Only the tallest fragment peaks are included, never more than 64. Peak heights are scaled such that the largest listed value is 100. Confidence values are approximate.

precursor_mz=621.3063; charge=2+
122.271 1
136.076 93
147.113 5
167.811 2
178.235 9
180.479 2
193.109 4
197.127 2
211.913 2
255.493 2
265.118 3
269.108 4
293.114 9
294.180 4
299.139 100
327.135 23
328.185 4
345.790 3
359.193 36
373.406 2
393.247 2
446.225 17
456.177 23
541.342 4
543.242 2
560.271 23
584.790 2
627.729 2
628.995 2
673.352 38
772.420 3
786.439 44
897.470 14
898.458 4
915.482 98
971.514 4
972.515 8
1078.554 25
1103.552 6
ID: YYEILNSPDK, very high, 99%
Molecular formula: C57H84N12O19
Monoisotopic mass: 1240.5976 Da
Precursor error: +0.4 ppm
Cleavages seen: 8 of 9
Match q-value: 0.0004
Peptide ends: one end was not made by the enzyme
Residues whose order the peaks leave open: P8-D9
Annotated peaks:
imm Y: 136.076
y1: 147.113
internal YE-28: 265.118
internal YE: 293.114
a2: 299.139
b2: 327.135
y3: 359.193
y4: 446.225
b3: 456.177
y5-17: 543.242
y5: 560.271
y6: 673.352
y7: 786.439
y8-18: 897.470
y8-17: 898.458
y8: 915.482
y9: 1078.554

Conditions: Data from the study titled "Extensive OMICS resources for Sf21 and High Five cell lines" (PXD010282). The study covers Spodoptera frugiperda and Trichoplusia ni. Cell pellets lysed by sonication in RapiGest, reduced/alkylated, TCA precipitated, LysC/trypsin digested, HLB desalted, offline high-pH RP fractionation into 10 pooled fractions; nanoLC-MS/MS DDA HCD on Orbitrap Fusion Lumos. Sample conditions: strain: High Five; material: cells; extract: tryptic peptides, high pH reversed-phase prefractionated; method: MaxQuant Andromeda peak list, HCD FTMS. The protein sample was treated with trypsin for digestion. Multiply charged fragments may be listed at their singly charged m/z, since the data were charge-deconvoluted.